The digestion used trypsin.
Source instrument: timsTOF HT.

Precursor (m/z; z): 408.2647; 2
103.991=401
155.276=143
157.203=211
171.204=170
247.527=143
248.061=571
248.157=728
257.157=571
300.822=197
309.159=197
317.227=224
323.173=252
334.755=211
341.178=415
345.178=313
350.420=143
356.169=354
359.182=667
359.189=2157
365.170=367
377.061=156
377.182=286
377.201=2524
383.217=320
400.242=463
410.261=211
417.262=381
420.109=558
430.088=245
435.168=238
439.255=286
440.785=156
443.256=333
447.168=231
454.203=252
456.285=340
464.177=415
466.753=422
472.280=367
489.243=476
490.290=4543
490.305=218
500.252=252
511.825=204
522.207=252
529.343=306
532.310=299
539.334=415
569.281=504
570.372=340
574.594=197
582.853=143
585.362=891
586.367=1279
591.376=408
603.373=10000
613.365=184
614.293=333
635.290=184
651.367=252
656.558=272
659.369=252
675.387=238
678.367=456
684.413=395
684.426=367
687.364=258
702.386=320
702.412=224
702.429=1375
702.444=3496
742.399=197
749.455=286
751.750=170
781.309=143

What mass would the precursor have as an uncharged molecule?
Subtract 1.00728 from the m/z and multiply the result by 2: 814.515 Da.

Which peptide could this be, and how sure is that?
{"LVLLETK": "98%"}

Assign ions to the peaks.
248.16	y2
359.19	y3-18
377.20	y3
472.28	y4-18
490.29	y4
585.36	y5-18
603.37	y5
684.43	y6-18
702.44	y6

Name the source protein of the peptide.
Uncharacterized protein (D1631_01060, A0A3M7TD97), residues 118 to 124; the same sequence is also encoded elsewhere (other genes: 2).